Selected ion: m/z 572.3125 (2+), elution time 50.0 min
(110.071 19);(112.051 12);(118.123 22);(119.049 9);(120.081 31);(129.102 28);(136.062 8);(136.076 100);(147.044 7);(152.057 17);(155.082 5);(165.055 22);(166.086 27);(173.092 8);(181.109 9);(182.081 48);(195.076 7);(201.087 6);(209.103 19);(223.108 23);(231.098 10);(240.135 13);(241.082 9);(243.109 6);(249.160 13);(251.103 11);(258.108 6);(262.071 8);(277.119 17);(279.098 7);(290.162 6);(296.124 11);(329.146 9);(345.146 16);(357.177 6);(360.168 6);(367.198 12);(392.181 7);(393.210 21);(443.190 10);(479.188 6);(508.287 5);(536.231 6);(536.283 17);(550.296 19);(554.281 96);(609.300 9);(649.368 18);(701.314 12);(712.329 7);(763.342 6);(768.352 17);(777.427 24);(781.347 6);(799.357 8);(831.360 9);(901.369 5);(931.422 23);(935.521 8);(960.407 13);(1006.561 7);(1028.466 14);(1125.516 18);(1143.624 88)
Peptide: HAVDLIQKGY (99%)
Modified residues: none
Theoretical neutral mass: 1142.6084 Da
Precursor error: +1.8 ppm
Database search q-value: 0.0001
Measured neutral mass: 1142.610 Da
Interpreted peaks: Imm-Y at 136.08, p at 1143.62, y1 at 182.08, b7 at 777.43, Imm-H at 110.07, b2 at 209.10, b6 at 649.37, b5 at 536.28, y3 at 367.20, a2 at 181.11, y8 at 935.52, y9 at 1006.56, b3-H2O at 290.16, a5 at 508.29
Likely interfering peptide: AEQNPTASYY/2 at m/z 572.25, with b2 at 201.09, b3 at 329.15, y2 at 345.15, b4 at 443.19, y6 at 701.31, b7 at 712.33, b8 at 799.36

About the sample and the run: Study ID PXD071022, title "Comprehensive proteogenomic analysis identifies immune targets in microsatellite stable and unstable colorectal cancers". This one is from Homo sapiens. Recorded for this sample: material: primary tumor tissue (sigmoid colon); clinical group: colon adenocarcinoma; extract: HLA class I peptides (W6/32 immunoprecipitation). The spectra come from peptides that were not subjected to protease digestion. The experiment used Orbitrap Ascend as its mass spectrometer.